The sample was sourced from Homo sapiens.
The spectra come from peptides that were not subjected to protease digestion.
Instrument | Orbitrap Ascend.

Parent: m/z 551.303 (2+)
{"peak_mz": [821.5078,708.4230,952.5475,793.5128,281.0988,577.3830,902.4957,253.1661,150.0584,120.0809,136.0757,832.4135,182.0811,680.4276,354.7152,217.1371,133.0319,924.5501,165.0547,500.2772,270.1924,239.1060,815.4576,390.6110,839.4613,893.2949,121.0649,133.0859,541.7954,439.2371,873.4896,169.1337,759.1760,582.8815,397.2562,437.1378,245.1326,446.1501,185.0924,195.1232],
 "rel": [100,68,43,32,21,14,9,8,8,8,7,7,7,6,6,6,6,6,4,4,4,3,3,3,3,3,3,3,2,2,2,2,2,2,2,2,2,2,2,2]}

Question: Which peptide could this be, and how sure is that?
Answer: LRPPIMIMM [very strong]

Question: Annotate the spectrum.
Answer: 821.51: b7; 708.42: b6; 952.55: b8; 793.51: a7; 281.10: y2; 577.38: b5; 253.17: b2-NH3; 150.06: y1; 832.41: y7; 680.43: a6; 354.72: b6²⁺; 217.14: int. IM-CO; 924.55: a8; 270.19: b2; 439.24: int. PPIM; 245.13: int. IM